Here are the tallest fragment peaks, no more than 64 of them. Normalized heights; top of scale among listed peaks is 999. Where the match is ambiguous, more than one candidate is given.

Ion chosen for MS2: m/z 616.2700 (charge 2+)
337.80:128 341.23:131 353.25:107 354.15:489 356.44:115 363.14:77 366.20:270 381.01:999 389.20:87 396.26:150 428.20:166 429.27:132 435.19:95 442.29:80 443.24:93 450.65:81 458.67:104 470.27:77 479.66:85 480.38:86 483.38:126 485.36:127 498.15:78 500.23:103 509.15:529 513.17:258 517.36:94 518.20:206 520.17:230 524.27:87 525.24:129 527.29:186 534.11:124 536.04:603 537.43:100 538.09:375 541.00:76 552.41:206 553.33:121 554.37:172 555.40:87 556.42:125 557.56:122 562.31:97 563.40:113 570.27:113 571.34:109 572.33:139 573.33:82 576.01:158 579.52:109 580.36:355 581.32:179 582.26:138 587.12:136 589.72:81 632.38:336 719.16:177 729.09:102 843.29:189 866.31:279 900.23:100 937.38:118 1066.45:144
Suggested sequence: IQFNESFAEM(ox) 0.99
Mods: oxidation on M10 | Elemental formula: C54H78N12O19S | Precursor mass error: +2.2 ppm | Explained intensity: 19% | Bonds covered: 7 of 9 | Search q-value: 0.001 | Source protein: Cytochrome c oxidase subunit 4 isoform 1, mitochondrial (Cox4i1, P19783) | Protein's organism: Mus musculus | Stretches of unproven order: I1-F3
Assigned peaks: b5 at 632.38, b7 at 866.31, y3 at 366.20, y4 at 513.17, y7 at 843.29, b6 at 719.16, b9 at 1066.45, b4-H2O at 485.36, b8 at 937.38, y6 at 729.09, b3 at 389.20

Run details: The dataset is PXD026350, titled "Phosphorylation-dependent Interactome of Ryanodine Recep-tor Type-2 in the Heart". This one is from Mus musculus. The study maps proteins that bind the cardiac ryanodine receptor RyR2 in mouse ventricles and asks how phosphorylation at serine 2814 changes these interactions. Wild-type ventricular lysates were pulled down with anti-RyR2 antibody, IgG isotype control or beads only. Parallel anti-RyR2 pull-downs were done from wild-type, S2814A (non-phosphorylatable) and S2814D (phosphomimetic) knock-in mice. Sample details: material: heart ventricle lysate; treatment: anti-RyR2 antibody. Digestion was done with trypsin. Fragmentation was carried out by CID, with LTQ Orbitrap Discovery as the instrument. The fragment scans are low resolution (about ±0.5 m/z).